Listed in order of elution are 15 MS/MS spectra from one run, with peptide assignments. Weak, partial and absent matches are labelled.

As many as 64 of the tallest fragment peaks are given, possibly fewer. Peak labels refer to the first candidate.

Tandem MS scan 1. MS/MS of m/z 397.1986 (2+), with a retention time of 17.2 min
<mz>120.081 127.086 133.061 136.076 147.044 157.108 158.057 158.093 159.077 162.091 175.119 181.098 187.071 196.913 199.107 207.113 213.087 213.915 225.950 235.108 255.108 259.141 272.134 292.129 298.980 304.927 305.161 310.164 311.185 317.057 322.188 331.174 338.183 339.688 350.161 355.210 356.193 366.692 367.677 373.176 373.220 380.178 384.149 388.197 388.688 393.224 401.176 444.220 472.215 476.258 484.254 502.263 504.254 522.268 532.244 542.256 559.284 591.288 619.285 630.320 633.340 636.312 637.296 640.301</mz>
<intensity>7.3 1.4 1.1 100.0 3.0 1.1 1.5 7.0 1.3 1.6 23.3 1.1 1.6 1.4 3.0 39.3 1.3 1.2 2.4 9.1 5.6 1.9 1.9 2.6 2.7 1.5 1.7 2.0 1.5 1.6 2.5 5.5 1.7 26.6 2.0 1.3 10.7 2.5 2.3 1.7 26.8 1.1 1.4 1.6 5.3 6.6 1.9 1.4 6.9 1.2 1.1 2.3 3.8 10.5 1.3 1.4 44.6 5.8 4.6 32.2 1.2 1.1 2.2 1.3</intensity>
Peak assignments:
| m/z | ion |
|---|---|
| 175.12 | y1 +R |
| 637.30 | y7 |
| 331.17 | b3 +RSS |
| 388.20 | b4 +G |
| 532.24 | b6 +GS |
| 619.29 | b7 +S |
| 157.11 | y1-H2O |
| 158.09 | y1-NH3 |
| 504.25 | a6 |
| 591.29 | a7 |
| 388.69 | precursor-NH3++ |
Call: RSSGGSSR, 0.70

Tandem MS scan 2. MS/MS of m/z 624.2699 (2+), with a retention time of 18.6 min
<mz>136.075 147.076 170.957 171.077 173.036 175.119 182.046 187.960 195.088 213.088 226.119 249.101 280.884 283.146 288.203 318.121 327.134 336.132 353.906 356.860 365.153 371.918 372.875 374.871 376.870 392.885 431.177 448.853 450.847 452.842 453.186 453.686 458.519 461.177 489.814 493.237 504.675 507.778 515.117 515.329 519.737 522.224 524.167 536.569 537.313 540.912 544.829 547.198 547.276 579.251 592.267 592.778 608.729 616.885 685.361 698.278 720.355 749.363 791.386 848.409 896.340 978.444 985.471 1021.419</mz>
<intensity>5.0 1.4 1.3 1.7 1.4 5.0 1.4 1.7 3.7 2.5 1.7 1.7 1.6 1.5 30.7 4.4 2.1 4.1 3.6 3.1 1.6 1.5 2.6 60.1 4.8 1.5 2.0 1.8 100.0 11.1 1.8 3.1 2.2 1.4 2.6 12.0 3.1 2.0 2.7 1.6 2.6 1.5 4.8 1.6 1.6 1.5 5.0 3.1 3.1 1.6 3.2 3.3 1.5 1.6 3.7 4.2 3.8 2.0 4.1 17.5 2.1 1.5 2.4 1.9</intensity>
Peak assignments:
| m/z | ion |
|---|---|
| 175.12 | y1 +R |
| 288.20 | y2 +L |
| 720.36 | y6 |
| 791.39 | y7 +A |
| 848.41 | y8 +G |
| 985.47 | y9 +H |
| 493.24 | y9++ |
| 336.13 | b3-CH4SO |
| 896.34 | b9-CH4SO |
| 592.27 | precursor-CH4SO++ |
Call: DM[Oxidation]HGATSEDLR, 0.90
Calculated monoisotopic mass: 1246.5248 Da
Error: +0.3 ppm
Share of listed intensity explained: 22%
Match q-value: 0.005
Protein: Uncharacterized protein (PTSG_02659, F2U2Y1)
Taxon: Salpingoeca rosetta
Order not fixed by the main ion series: D1-M2, T6-D9

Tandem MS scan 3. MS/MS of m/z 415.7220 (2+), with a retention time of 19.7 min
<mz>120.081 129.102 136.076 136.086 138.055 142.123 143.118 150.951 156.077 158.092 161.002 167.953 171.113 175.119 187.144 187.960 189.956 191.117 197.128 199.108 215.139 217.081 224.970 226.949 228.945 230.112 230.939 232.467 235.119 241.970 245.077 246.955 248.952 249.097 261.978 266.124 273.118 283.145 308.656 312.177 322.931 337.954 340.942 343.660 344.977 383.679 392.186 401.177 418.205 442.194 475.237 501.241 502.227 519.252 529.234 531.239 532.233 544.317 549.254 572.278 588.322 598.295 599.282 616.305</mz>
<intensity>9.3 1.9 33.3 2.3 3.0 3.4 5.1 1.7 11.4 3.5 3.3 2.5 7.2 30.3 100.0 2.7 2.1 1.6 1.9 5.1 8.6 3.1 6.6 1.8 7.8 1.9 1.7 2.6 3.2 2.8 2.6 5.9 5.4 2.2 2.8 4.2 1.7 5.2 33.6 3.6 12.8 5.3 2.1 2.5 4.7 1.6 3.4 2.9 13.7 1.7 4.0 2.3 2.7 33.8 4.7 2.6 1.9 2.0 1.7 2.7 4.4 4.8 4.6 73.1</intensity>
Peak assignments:
| m/z | ion |
|---|---|
| 175.12 | y1 +R |
| 418.21 | y3 +QD |
| 519.25 | y4 +T |
| 616.31 | y5 +P |
| 308.66 | y5++ |
| 215.14 | b2 +TL |
| 158.09 | y1-NH3 |
| 273.12 | y2-NH3 |
| 401.18 | y3-NH3 |
| 501.24 | y4-H2O |
| 502.23 | y4-NH3 |
| 598.30 | y5-H2O |
| 599.28 | y5-NH3 |
| 197.13 | b2-H2O |
| 187.14 | a2 |
| 171.11 | internal PT-CO |
| 199.11 | internal PT |
| 230.11 | internal TQ |
| 442.19 | internal PTQD |
Call: TLPTQDR, 0.55

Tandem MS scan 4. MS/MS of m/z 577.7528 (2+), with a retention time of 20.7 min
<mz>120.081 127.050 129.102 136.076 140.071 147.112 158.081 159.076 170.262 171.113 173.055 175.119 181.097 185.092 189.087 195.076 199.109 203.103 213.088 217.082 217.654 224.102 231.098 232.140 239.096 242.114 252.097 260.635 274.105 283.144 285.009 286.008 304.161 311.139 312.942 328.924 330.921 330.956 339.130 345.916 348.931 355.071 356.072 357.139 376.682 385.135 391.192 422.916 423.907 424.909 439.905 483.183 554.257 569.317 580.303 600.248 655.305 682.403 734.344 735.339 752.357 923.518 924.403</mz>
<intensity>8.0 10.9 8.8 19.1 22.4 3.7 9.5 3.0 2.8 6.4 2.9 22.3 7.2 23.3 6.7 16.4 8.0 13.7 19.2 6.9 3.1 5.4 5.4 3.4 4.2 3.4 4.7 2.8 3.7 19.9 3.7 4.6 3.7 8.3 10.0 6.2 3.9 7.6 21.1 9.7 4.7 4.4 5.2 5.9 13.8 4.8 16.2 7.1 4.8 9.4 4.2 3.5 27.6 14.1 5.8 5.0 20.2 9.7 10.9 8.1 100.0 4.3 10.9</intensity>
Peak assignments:
| m/z | ion |
|---|---|
| 175.12 | y1 +R |
| 304.16 | y2 +E |
| 391.19 | y3 +S |
| 554.26 | y4 +Y |
| 655.31 | y5 +T |
| 752.36 | y6 +P |
| 376.68 | y6++ |
| 924.40 | y8 +GD |
| 231.10 | b2 +ET |
| 734.34 | y6-H2O |
| 213.09 | b2-H2O |
| 385.14 | b4-H2O |
| 203.10 | a2 |
| 159.08 | internal TG |
| 171.11 | internal PT-CO |
| 173.06 | internal GD |
| 181.10 | internal PT-H2O |
| 189.09 | internal SE-CO |
| 199.11 | internal PT |
| 217.08 | internal SE |
| 274.11 | internal TGD |
| 136.08 | immonium Y |
Call: ETGDPTYSER, 0.99
Calculated monoisotopic mass: 1153.4887 Da
Error: +2.0 ppm
Share of listed intensity explained: 51%
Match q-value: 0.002
Protein: Uncharacterized protein (PTSG_01927, F2TZC9)
Taxon: Salpingoeca rosetta
Order not fixed by the main ion series: E1-T2, G3-D4

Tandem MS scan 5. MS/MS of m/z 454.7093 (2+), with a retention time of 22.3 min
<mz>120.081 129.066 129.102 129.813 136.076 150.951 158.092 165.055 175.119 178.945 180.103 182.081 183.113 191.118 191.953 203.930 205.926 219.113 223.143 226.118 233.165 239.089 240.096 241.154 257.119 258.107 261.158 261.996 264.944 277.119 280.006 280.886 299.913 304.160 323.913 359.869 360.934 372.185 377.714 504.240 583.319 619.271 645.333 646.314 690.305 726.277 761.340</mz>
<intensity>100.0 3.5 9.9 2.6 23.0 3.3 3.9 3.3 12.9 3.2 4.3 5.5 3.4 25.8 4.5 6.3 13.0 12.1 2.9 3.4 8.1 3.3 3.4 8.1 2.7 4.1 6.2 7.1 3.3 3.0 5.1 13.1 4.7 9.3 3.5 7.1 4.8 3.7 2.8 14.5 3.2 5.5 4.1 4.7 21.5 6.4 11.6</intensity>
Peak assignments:
| m/z | ion |
|---|---|
| 175.12 | y1 +R |
| 304.16 | y2 +E |
| 504.24 | y4 +AE |
| 619.27 | y5 +D |
| 690.31 | y6 +A |
| 761.34 | y7 +A |
| 219.11 | b2 +FA |
| 158.09 | y1-NH3 |
| 191.12 | a2 |
| 258.11 | internal AAD |
| 120.08 | immonium F |
Call: FAADAEER, 0.95
Calculated monoisotopic mass: 907.4036 Da
Error: +0.5 ppm
Share of listed intensity explained: 52%
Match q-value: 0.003
Protein: Kinesin-like protein (PTSG_01551, F2U0P1)
Taxon: Salpingoeca rosetta
Order not fixed by the main ion series: A5-E6

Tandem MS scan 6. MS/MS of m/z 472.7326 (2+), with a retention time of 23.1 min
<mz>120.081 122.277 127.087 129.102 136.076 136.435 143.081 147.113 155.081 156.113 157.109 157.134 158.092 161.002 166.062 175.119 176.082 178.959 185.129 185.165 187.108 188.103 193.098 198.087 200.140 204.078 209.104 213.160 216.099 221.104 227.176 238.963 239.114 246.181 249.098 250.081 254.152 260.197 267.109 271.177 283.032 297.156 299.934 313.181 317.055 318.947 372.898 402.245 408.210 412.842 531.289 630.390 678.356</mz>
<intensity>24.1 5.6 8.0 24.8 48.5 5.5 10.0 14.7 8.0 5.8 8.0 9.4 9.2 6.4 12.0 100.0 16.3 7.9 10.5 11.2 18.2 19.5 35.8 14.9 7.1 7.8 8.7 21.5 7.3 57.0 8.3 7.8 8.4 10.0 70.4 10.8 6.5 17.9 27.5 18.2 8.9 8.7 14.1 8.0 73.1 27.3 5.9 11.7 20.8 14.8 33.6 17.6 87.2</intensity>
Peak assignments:
| m/z | ion |
|---|---|
| 175.12 | y1 +R |
| 402.25 | y3 +NL |
| 531.29 | y4 +E |
| 678.36 | y5 +F |
| 408.21 | y6++ +H |
| 267.11 | b2 +EH |
| 157.11 | y1-H2O |
| 158.09 | y1-NH3 |
| 271.18 | y2-NH3 |
| 249.10 | b2-H2O |
| 239.11 | a2 |
| 120.08 | immonium F |
Call: EHFENLR, 0.90
Calculated monoisotopic mass: 943.4512 Da
Error: -0.6 ppm
Share of listed intensity explained: 39%
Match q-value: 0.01
Protein: Dynein (PTSG_09935, F2UNK1)
Taxon: Salpingoeca rosetta
Order not fixed by the main ion series: N5-L6

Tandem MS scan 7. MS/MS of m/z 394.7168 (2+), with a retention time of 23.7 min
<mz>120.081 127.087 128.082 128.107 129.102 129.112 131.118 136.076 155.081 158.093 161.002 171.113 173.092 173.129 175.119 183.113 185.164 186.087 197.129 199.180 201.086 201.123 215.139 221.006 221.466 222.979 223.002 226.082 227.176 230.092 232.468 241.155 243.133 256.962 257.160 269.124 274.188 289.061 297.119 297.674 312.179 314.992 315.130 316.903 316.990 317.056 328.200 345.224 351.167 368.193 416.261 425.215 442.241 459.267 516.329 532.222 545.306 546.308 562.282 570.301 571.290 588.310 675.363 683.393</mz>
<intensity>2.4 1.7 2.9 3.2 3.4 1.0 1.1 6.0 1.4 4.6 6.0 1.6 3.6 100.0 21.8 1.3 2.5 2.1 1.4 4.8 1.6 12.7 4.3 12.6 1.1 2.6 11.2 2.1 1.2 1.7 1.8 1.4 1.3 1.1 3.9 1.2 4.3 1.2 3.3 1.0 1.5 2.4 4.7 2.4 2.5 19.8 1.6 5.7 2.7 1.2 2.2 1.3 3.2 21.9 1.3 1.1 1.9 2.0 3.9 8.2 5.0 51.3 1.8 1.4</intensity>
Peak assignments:
| m/z | ion |
|---|---|
| 175.12 | y1 +R |
| 274.19 | y2 +V |
| 345.22 | y3 +A |
| 459.27 | y4 +N |
| 588.31 | y5 +E |
| 201.12 | b2 +SL |
| 158.09 | y1-NH3 |
| 257.16 | y2-NH3 |
| 328.20 | y3-NH3 |
| 442.24 | y4-NH3 |
| 570.30 | y5-H2O |
| 183.11 | b2-H2O |
| 173.13 | a2 |
| 171.11 | internal AV |
| 186.09 | internal NA |
| 215.14 | internal LE-CO |
| 243.13 | internal LE |
| 297.12 | internal ENA-H2O |
| 315.13 | internal ENA |
| 129.11 | immonium R |
Call: SLENAVR, 0.90
Calculated monoisotopic mass: 787.4188 Da
Error: +0.3 ppm
Share of listed intensity explained: 65%
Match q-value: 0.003
Order not fixed by the main ion series: S1-L2

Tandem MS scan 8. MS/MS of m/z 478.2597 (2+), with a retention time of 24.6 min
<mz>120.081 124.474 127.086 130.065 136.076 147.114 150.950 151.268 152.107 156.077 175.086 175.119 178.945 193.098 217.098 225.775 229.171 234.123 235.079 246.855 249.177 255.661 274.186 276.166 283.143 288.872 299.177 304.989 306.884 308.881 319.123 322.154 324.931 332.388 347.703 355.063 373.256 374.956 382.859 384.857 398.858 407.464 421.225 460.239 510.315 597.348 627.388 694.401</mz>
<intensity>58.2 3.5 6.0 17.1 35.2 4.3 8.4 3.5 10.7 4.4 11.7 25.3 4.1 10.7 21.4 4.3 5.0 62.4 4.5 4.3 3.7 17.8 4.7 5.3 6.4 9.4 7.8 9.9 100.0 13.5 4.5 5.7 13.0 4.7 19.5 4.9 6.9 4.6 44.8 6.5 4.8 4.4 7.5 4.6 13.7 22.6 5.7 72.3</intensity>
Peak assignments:
| m/z | ion |
|---|---|
| 175.12 | y1 +R |
| 274.19 | y2 +V |
| 373.26 | y3 +V |
| 510.32 | y4 +H |
| 255.66 | y4++ |
| 597.35 | y5 +S |
| 299.18 | y5++ |
| 694.40 | y6 +P |
| 347.70 | y6++ |
| 234.12 | a2 |
| 322.15 | internal PSH |
| 120.08 | immonium F |
Call: NFPSHVVR, 0.95
Calculated monoisotopic mass: 954.5035 Da
Error: +1.4 ppm
Share of listed intensity explained: 43%
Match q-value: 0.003
Protein: Cytoplasmic dynein 2 heavy chain 1 (PTSG_08094, F2UHZ4)
Taxon: Salpingoeca rosetta
Order not fixed by the main ion series: N1-F2

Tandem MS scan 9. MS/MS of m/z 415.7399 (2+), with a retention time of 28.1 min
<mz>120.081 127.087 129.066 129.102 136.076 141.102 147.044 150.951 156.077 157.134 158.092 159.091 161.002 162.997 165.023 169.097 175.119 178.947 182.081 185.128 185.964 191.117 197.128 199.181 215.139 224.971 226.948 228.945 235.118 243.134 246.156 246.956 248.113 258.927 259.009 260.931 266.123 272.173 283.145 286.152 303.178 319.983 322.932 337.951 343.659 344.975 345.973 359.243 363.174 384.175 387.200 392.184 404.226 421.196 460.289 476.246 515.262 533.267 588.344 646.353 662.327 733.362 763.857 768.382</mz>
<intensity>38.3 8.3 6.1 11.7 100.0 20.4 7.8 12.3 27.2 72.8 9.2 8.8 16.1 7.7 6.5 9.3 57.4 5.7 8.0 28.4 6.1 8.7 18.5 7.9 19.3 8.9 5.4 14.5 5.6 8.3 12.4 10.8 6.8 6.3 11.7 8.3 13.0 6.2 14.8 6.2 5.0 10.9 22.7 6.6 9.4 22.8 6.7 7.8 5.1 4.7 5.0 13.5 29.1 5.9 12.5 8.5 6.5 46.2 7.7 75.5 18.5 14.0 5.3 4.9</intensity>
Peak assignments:
| m/z | ion |
|---|---|
| 175.12 | y1 +R |
| 303.18 | y2 +Q |
| 404.23 | y3 +T |
| 533.27 | y4 +E |
| 646.35 | y5 +L |
| 185.13 | b2 +AL |
| 158.09 | y1-NH3 |
| 286.15 | y2-NH3 |
| 387.20 | y3-NH3 |
| 515.26 | y4-H2O |
| 157.13 | a2 |
Call: ALLETQR, 0.90
Calculated monoisotopic mass: 829.4658 Da
Error: -0.6 ppm
Share of listed intensity explained: 34%
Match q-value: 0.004
Protein: Uncharacterized protein (PTSG_05667, F2UBV7)
Taxon: Salpingoeca rosetta
Order not fixed by the main ion series: A1-L2

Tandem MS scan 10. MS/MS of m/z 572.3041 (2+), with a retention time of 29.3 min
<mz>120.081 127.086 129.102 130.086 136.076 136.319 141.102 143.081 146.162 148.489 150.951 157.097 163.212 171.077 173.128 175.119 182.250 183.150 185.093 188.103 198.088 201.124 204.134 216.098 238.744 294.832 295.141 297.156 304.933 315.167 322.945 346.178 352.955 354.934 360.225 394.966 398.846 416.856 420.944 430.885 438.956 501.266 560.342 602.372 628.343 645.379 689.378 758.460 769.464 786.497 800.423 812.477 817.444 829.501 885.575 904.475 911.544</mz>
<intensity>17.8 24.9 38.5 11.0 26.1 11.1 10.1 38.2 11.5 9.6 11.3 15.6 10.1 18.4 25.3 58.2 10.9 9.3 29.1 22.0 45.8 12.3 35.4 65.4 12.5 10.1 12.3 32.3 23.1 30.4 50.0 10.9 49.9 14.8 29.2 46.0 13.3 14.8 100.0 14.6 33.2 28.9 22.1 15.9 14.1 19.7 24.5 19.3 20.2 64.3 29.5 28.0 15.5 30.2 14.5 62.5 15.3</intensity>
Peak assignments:
| m/z | ion |
|---|---|
| 204.13 | y2 +GK |
| 360.23 | y4 +GV |
| 560.34 | y6 +SI |
| 689.38 | y7 +E |
| 817.44 | y8 +Q |
| 904.48 | y9 +S |
| 501.27 | y10++ +P |
| 143.08 | b2 +AA |
| 129.10 | y1-H2O |
| 130.09 | y1-NH3 |
| 800.42 | y8-NH3 |
Call: AAPSQESIGVGK, 0.98
Calculated monoisotopic mass: 1142.5932 Da
Error: +0.4 ppm
Share of listed intensity explained: 22%
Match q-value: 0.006
Protein: RCR-type E3 ubiquitin transferase (PTSG_11546, F2TVK2)
Taxon: Salpingoeca rosetta
Order not fixed by the main ion series: S7-I8, G9-V10, G11-K12

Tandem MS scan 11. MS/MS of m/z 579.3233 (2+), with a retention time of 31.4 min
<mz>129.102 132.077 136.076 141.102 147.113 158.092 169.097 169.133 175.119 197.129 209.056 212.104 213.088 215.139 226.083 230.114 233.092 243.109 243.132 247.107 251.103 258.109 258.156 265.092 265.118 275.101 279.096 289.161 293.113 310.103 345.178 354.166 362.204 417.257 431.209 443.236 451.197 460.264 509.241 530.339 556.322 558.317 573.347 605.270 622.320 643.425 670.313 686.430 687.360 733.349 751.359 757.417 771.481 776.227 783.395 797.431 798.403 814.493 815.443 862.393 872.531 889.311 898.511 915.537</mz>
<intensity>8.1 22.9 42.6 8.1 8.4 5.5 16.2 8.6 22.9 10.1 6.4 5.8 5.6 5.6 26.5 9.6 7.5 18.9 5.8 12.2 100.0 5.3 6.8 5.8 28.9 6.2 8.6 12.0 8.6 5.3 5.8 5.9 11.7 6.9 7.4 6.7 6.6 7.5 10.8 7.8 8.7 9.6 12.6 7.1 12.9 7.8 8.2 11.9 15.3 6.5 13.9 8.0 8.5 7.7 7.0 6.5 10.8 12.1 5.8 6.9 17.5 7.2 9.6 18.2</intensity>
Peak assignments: no assignments
Call: no confident match

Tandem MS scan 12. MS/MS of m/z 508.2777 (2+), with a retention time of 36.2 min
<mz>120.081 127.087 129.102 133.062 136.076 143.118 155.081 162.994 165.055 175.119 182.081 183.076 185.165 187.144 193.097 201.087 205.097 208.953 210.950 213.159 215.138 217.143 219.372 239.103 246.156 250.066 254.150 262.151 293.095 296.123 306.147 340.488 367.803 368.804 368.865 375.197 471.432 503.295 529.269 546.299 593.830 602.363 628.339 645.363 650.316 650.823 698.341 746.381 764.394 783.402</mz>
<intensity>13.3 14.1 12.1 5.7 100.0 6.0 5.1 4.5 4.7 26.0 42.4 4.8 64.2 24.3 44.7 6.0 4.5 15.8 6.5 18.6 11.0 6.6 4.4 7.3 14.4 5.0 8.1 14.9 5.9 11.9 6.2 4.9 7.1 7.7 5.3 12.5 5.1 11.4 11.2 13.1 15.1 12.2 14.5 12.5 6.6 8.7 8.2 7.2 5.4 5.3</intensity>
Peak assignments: no assignments
Call: no reliable match

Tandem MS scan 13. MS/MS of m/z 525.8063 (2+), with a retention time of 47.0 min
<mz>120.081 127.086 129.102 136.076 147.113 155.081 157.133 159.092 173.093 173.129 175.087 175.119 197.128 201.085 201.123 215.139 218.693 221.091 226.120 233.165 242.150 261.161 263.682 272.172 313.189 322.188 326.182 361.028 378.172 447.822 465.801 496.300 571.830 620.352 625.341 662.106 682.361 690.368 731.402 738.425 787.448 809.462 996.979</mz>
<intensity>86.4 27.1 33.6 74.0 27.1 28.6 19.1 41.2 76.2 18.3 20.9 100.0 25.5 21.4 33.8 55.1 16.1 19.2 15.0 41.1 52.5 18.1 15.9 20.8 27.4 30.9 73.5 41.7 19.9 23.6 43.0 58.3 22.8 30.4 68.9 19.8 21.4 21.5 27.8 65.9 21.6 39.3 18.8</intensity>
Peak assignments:
| m/z | ion |
|---|---|
| 175.12 | y1 +R |
| 496.30 | y4 +ALH |
| 625.34 | y5 +E |
| 738.43 | y6 +L |
| 809.46 | y7 +A |
| 242.15 | b3 +GAL |
| 313.19 | b4 +A |
| 322.19 | internal ALH |
Call: GALALEALHR, 0.90
Calculated monoisotopic mass: 1049.5982 Da
Error: -0.1 ppm
Share of listed intensity explained: 28%
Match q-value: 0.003
Protein: BTAF1 protein (PTSG_08218, F2UIC1)
Taxon: Salpingoeca rosetta
Order not fixed by the main ion series: G1-L3, A7-H9

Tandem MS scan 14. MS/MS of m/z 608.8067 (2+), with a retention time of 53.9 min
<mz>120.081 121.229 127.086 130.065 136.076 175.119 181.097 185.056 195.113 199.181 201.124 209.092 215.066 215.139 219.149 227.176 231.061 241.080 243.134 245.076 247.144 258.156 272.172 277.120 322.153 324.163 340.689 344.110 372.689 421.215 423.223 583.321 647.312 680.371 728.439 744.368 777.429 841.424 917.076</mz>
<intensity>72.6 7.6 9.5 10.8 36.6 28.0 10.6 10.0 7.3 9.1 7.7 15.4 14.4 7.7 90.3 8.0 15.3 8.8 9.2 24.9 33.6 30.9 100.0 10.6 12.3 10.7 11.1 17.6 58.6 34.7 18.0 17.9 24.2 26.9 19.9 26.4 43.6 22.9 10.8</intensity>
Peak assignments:
| m/z | ion |
|---|---|
| 175.12 | y1 +R |
| 322.15 | y2 +M[Oxidation] |
| 647.31 | y5 +PLD |
| 324.16 | y5++ |
| 744.37 | y6 +P |
| 372.69 | y6++ |
| 841.42 | y7 +P |
| 421.22 | y7++ |
| 247.14 | b2 +FV |
| 258.16 | y2-CH4SO |
| 583.32 | y5-CH4SO |
| 680.37 | y6-CH4SO |
| 340.69 | y6-CH4SO++ |
| 777.43 | y7-CH4SO |
| 219.15 | a2 |
| 195.11 | internal PP |
| 423.22 | internal VEPP |
| 120.08 | immonium F |
Call: FVEPPPLDM[Oxidation]R, 0.70

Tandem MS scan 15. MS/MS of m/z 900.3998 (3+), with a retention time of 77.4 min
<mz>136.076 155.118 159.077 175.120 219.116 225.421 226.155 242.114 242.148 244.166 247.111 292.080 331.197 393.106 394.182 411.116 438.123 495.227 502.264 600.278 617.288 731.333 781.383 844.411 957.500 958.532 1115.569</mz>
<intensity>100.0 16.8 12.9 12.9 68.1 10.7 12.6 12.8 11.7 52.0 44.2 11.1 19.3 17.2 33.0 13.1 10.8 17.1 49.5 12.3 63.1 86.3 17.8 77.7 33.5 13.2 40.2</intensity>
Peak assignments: no assignments
Call: unidentified

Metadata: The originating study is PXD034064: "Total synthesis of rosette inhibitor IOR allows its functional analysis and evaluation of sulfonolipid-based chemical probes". The study examines the function and protein binding partners of the bacterial sulfonolipid IOR-1A, an inhibitor of rosette formation in the choanoflagellate Salpingoeca rosetta. Synthetic photoaffinity IOR probes were applied to live cells or lysates of S. rosetta and of the bacteria Algoriphagus machipongonensis and Echinicola pacifica. After UV crosslinking, probe-bound proteins were enriched and identified by chemical proteomics. The digestion used trypsin.